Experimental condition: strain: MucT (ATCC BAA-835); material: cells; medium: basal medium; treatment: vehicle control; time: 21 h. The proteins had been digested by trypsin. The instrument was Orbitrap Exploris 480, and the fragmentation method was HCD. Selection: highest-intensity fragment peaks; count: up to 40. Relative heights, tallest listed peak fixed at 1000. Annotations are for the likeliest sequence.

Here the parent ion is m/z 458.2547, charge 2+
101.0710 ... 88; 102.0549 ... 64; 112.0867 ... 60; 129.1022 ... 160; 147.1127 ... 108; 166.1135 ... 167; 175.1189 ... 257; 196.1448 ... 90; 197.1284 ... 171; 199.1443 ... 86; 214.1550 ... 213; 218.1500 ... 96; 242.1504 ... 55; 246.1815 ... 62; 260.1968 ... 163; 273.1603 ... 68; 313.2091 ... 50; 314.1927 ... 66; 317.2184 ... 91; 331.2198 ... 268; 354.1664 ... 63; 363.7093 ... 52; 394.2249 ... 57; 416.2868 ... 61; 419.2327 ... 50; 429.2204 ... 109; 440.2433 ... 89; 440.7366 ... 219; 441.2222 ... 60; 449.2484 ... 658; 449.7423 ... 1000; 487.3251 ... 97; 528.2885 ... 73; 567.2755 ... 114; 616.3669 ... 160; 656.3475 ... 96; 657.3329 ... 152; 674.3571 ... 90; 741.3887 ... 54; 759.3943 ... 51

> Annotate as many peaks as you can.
[(175.1189, "y1"), (331.2198, "y2"), (273.1603, "y4^2+"), (674.3571, "y5"), (394.2249, "y6^2+"), (242.1504, "b2"), (741.3887, "b6"), (313.2091, "y2-18"), (314.1927, "y2-17"), (429.2204, "y3-17"), (528.2885, "y4-17"), (656.3475, "y5-18"), (657.3329, "y5-17"), (354.1664, "b3-17"), (567.2755, "b5-18"), (101.0710, "a1"), (214.1550, "a2"), (449.2484, "p-18^2+"), (449.7423, "p-17^2+"), (102.0549, "E immonium"), (112.0867, "R-17 immonium")]

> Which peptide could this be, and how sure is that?
QIEVDRR
Est. probability: 0.99
Another precursor seems to contribute: DGQEAVVAK (2+, m/z 458.74): y1 147.1127, y2 218.1500, y3 317.2184, y4 416.2868, y5 487.3251, y6 616.3669